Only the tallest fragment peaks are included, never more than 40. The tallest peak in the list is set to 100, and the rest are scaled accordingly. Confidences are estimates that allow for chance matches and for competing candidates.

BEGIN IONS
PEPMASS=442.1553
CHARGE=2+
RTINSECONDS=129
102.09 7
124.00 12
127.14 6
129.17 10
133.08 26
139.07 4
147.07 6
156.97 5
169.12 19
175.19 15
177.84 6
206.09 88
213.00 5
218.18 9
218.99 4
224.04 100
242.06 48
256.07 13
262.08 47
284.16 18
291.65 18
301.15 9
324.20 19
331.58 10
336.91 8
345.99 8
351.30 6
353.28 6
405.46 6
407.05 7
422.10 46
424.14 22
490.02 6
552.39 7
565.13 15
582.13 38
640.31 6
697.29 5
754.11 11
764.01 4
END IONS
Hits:
  EGDC(cam)C(cam)SR	firm
Chemical formula: C30H50N12O15S2; Calculated mass: 882.2960 Da; Precursor error: +0.1 ppm; Backbone bonds with an ion: 6 of 6; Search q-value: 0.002; Observed mass: 882.296 Da
Fragment assignments:
175.19 y1
262.08 y2
422.10 y3
582.13 y4
291.65 y4++
697.29 y5
754.11 y6
156.97 y1-H2O
565.13 y4-NH3
169.12 b2-H2O
284.16 b3-H2O
102.09 a1

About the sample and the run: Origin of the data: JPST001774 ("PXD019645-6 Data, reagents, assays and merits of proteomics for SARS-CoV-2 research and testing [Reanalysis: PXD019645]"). Cell line lysates digested to peptides, analysed on an Orbitrap Fusion Lumos; includes stable isotope labelled and PRM assays; these runs are reprocessed search results. The digestion used trypsin. The mass spectrometer was Orbitrap Fusion Lumos. Fragment tolerance: 0.5 m/z.